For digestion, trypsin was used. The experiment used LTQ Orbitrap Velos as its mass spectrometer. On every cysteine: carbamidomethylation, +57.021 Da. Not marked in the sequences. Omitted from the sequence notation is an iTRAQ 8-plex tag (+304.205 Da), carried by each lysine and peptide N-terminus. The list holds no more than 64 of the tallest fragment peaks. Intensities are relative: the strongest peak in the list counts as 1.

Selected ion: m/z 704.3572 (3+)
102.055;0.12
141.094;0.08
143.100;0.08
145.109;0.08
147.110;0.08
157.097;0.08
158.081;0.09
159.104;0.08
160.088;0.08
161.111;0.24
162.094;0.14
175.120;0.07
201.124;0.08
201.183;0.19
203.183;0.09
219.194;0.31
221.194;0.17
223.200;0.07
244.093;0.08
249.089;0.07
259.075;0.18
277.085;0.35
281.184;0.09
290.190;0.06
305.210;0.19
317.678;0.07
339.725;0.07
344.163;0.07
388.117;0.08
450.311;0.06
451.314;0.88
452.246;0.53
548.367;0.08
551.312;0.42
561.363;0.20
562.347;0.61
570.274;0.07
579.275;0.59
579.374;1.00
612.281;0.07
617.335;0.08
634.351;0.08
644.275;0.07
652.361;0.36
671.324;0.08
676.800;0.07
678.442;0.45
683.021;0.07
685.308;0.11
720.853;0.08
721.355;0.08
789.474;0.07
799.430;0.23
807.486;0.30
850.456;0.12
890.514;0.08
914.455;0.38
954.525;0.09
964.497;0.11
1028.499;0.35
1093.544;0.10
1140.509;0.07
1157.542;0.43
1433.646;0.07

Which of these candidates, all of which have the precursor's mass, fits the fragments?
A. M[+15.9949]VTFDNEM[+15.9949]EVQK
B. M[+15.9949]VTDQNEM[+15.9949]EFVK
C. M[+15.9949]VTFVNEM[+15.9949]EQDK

A - M[+15.9949]VTFDNEM[+15.9949]EVQK.

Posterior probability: 99%
Interpreted peaks: 451.314 is y1, 579.374 is y2, 290.190 is y2(2+), 678.442 is y3, 339.725 is y3(2+), 807.486 is y4, 954.525 is y5, 452.246 is b1, 551.312 is b2, 652.361 is b3, 799.430 is b4, 914.455 is b5, 1028.499 is b6, 1157.542 is b7, 561.363 is y2-18, 562.347 is y2-17, 789.474 is y4-18, 634.351 is b3-18, 850.456 is b5-64, 964.497 is b6-64, 1093.544 is b7-64, 1140.509 is b7-17, 683.021 is parent-64(3+), 201.124 is internal-VT, 244.093 is internal-NE, 249.089 is internal-EM[+15.9949]-28, 259.075 is internal-EM[+15.9949]-18, 277.085 is internal-EM[+15.9949], 102.055 is imm E, 305.210 is cleaved tag